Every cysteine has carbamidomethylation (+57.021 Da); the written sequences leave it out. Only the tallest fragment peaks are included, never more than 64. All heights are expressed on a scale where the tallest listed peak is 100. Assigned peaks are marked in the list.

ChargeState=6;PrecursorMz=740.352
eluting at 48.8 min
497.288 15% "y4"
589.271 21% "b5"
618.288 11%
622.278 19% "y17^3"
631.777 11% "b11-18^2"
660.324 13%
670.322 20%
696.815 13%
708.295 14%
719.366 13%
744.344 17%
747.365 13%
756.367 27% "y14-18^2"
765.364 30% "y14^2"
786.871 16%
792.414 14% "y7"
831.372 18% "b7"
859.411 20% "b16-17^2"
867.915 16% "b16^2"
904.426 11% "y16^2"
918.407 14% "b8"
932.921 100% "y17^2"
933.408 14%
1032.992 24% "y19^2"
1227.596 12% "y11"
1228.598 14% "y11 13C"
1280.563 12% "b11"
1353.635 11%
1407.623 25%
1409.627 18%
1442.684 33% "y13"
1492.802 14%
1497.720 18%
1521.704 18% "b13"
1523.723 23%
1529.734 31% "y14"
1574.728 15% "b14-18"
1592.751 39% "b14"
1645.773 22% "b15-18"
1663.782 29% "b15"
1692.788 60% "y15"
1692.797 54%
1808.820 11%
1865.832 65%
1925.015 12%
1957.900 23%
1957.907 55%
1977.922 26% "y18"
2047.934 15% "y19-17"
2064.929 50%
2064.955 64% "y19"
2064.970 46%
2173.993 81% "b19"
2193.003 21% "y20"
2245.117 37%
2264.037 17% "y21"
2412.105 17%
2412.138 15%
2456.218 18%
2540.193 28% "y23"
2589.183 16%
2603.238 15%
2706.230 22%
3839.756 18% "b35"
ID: RPN[Deamidated]GYNQSNFTQIAAAYEFAQSIGDYSTNSPNHHGTPPQR - 90%
Chemical formula: C192H278N58O65; Matched intensity: 56%; Cleavages seen: 22 of 39; Observed mass: 4436.068 Da

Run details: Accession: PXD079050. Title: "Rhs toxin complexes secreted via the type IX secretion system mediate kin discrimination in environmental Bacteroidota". The sample is from Chryseobacterium nematophagum. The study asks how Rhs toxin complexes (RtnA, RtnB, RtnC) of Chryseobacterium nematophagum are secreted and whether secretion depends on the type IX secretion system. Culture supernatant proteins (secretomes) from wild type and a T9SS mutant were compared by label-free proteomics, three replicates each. Sample conditions: material: culture supernatant (secreted proteins); genotype: wild type; time: overnight culture; extract: TCA precipitation. Digestion enzyme: trypsin. Spectra from timsTOF HT.